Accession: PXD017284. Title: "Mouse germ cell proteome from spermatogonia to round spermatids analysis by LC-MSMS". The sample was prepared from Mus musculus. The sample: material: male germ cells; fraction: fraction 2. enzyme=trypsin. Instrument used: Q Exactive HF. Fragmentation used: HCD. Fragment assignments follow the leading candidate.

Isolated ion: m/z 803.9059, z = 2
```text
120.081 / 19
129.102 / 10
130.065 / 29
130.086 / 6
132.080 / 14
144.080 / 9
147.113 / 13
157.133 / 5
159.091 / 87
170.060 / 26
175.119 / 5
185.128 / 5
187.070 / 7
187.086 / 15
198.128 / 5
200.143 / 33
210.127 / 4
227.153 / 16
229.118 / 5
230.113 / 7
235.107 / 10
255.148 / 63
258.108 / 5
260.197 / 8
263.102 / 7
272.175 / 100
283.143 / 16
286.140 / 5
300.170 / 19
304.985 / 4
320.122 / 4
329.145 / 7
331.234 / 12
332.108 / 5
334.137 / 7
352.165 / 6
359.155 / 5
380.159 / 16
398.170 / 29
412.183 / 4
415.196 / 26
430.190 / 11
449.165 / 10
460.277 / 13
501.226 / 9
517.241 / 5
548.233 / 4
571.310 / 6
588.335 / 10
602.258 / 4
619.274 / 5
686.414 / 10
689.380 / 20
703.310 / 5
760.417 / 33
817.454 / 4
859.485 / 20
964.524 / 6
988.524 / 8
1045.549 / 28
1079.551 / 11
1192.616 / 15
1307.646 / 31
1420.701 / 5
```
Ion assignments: 147.113 (y1 +K) | 260.197 (y2 +L) | 331.234 (y3 +A) | 460.277 (y4 +E) | 588.335 (y5 +Q) | 689.380 (y6 +T) | 760.417 (y7 +A) | 859.485 (y8 +V) | 988.524 (y9 +E) | 1045.549 (y10 +G) | 1192.616 (y11 +F) | 1307.646 (y12 +D) | 300.170 (b2 +WL) | 415.196 (b3 +D) | 129.102 (y1-H2O) | 130.086 (y1-NH3) | 571.310 (y5-NH3) | 272.175 (a2) | 157.133 (internal-AL-CO) | 185.128 (internal-AL) | 187.070 (internal-GE) | 229.118 (internal-LD) | 230.113 (internal-TQ) | 235.107 (internal-DF-CO) | 258.108 (internal-QE) | 263.102 (internal-DF) | 286.140 (internal-GEV) | 320.122 (internal-DFG) | 329.145 (internal-QEA) | 334.137 (internal-FGE) | 359.155 (internal-TQE) | 430.190 (internal-ATQE) | 449.165 (internal-DFGE) | 120.081 (immonium F) | 159.091 (immonium W)
Peptide call: WLDFGEVATQEALK
Conf.: 99%
Modified residues: none; Precursor mass error: -4.1 ppm; Matched intensity: 61%; Bonds covered: 12 of 13; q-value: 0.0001; Precursor neutral mass: 1605.797 Da; Stretches of unproven order: W1-L2